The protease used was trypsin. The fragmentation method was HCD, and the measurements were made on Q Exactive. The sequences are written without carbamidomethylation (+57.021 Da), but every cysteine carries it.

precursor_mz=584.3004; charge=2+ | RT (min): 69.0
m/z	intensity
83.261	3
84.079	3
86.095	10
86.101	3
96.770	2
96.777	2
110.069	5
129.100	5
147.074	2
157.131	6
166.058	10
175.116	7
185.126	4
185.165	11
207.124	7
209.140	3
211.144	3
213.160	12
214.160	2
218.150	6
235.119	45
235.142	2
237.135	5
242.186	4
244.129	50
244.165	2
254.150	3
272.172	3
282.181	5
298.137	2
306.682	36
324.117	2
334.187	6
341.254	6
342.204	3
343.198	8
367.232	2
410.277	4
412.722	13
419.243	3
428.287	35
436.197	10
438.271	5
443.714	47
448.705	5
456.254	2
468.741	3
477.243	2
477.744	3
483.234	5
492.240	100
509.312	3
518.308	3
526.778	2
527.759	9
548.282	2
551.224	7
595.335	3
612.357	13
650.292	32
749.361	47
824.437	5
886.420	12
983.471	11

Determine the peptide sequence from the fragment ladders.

From precursor m/z 584.3004 and charge 2+, the neutral mass comes to 1166.586 Da.

y series from the C-terminal end, starting value H2O + H+ (19.018):
y1 175.116: +156.098 = R
y3 436.197: +261.081 = a gap, perhaps C(+57.02) + T, or M(+15.99) + N
y4 551.224: +115.027 = D
y5 650.292: +99.068 = V
y6 749.361: +99.069 = V
y7 886.420: +137.059 = H
y8 983.471: +97.051 = P
How far from the last y ion to MH+? 184.12 = a gap, perhaps A + L/I

b series from the N-terminal end, starting value H+ (1.007):
b2 185.126: +184.119 = a gap, perhaps A + L/I
b3 282.181: +97.055 = P
b4 419.243: +137.062 = H
b5 518.308: +99.065 = V

Together the steps give <184.119>PHVVD<261.081>R, with each open stretch written as its mass.

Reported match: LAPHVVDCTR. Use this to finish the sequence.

- LA: calculated 184.121, observed 184.119
- C[Carbamidomethyl]T: calculated 261.078, observed 261.081
The peptide's calculated mass is 1166.587 Da.

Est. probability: 0.99
What each peak is:
mz,ion
175.116,y1 +R
436.197,y3 +CT
551.224,y4 +D
650.292,y5 +V
749.361,y6 +V
886.420,y7 +H
443.714,y7++
983.471,y8 +P
492.240,y8++
527.759,y9++ +A
185.126,b2 +LA
282.181,b3 +P
419.243,b4 +H
518.308,b5 +V
483.234,y8-H2O++
157.131,a2
207.124,internal PH-CO
209.140,internal HV-CO
235.119,internal PH
237.135,internal HV
334.187,internal PHV
548.282,internal PHVVD
86.095,imm. L/I
110.069,imm. H